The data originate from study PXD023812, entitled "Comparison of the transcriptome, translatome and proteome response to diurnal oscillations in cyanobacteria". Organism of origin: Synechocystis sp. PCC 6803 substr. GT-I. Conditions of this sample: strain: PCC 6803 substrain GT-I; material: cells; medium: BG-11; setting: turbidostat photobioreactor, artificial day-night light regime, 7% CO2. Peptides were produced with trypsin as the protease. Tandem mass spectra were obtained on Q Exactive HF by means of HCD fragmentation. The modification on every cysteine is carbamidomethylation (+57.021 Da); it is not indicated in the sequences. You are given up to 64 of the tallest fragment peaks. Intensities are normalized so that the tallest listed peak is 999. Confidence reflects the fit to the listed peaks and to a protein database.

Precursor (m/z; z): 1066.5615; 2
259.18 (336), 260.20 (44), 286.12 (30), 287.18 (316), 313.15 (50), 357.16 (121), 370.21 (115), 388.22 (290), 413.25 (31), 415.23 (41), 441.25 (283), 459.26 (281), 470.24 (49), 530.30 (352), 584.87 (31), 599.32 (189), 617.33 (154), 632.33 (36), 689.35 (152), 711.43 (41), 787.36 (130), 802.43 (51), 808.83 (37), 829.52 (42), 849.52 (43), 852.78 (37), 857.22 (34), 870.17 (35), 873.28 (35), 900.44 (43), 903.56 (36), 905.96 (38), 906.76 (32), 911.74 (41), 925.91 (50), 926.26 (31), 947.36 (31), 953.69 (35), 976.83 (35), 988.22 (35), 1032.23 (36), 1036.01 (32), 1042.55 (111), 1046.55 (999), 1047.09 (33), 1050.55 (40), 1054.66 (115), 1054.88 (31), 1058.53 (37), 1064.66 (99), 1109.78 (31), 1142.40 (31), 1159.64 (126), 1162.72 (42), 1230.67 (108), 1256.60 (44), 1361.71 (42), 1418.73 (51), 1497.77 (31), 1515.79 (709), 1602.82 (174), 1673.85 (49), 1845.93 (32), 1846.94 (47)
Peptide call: [Delta:H(2)C(2)]-FLTAASPGMAIPFLGGAEDIK
Estimated confidence: 0.90
PTMs: an acetaldehyde adduct on the N-terminus
Monoisotopic mass: 2131.1024 Da
Error: +2.9 ppm
Cleavages seen: 14 of 20
Protein: Hydroperoxy fatty acid reductase gpx1 (gpx1, P74250)
Protein positions: 114-134
Protein's organism: Synechocystis sp.
Observed mass: 2131.108 Da
Residues the ladder does not order: F1-L2, P12-F13, G16-D19, I20-K21
Identified fragments: 260.20 y2 +IK | 632.33 y6 | 689.35 y7 +G | 802.43 y8 +L | 1046.55 y10 +PF | 1159.64 y11 +I | 1230.67 y12 +A | 1361.71 y13 +M | 1418.73 y14 +G | 1515.79 y15 +P | 1602.82 y16 +S | 1673.85 y17 +A | 1845.93 y19 +TA | 287.18 b2 +[Delta:H(2)C(2)]-FL | 388.22 b3 +T | 459.26 b4 +A | 530.30 b5 +A | 617.33 b6 +S | 1497.77 y15-H2O | 370.21 b3-H2O | 441.25 b4-H2O | 599.32 b6-H2O | 259.18 a2 | 286.12 internal PGM | 313.15 internal ASPG | 357.16 internal PGMA | 415.23 internal PFLG | 470.24 internal PGMAI | 1846.94 y19 13C